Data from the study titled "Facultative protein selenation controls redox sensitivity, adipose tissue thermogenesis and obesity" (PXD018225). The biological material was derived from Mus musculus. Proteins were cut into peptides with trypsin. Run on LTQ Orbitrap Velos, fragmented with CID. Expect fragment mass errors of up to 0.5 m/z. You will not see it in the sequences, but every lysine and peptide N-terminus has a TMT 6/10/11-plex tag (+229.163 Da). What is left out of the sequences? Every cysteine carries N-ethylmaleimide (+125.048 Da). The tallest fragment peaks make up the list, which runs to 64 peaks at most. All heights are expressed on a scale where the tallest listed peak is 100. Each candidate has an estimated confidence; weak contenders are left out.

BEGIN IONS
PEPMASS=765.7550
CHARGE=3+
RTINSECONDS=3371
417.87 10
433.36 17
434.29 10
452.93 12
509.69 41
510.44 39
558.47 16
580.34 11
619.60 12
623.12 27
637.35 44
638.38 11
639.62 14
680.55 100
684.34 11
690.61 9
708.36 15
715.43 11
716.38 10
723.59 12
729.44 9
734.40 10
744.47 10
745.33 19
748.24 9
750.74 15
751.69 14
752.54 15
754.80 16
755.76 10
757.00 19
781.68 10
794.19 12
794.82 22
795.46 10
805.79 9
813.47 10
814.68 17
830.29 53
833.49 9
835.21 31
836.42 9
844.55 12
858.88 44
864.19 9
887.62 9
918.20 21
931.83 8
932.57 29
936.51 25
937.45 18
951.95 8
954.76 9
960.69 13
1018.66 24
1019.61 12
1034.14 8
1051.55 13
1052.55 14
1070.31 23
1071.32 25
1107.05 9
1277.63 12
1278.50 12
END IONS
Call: KVFANPEDCAGFGK
Posterior probability: 0.99
Also possible: none
Chemical formula: C96[13C]12H166N21[15N]3O28S; Precursor error: +4.1 ppm; Share of listed intensity explained: 49%; Cleavages seen: 11 of 13; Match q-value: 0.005; Protein: Microsomal glutathione S-transferase 1 (Mgst1, Q91VS7); Organism: Mus musculus
Peak assignments:
433.36  y(2)
580.34  y(3)
637.35  y(4)
708.36  y(5)
936.51  y(6)
1051.55  y(7)
1277.63  y(9)
639.62  y(9)++
833.49  b(3)
452.93  b(4)++
1018.66  b(5)
509.69  b(5)++
558.47  b(6)++
623.12  b(7)++
680.55  b(8)++
830.29  b(10)++
858.88  b(11)++
960.69  b(13)++
887.62  b(4)-NH3
638.38  y(4) 13C
937.45  y(6) 13C
1019.61  b(5) 13C
1278.50  y(9) 13C